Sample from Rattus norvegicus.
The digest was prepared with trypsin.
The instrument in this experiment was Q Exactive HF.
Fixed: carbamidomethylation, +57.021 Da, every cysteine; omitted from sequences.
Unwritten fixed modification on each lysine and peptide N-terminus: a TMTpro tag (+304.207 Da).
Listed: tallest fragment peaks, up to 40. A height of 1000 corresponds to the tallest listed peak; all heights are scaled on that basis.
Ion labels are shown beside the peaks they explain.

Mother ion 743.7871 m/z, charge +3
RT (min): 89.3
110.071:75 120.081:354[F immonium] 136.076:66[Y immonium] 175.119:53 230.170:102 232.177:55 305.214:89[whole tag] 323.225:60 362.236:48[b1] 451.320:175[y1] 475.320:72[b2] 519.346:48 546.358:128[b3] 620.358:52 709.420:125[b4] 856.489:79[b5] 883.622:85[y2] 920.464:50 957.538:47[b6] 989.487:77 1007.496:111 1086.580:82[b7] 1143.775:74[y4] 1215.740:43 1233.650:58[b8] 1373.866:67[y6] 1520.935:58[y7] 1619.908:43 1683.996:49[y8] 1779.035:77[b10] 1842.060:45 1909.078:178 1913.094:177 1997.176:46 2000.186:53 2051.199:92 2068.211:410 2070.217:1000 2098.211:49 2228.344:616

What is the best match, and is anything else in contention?
GLAYFTEFLKK
Reliability: very high
Runners-up: n/a

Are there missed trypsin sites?
1 in total, after K10.

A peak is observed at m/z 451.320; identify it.
Peak m/z 451.320 -> y1: the last residue (K), charge 1+.

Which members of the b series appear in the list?
b1, b2, b3, b4, b5, b6, b7, b8 and b10.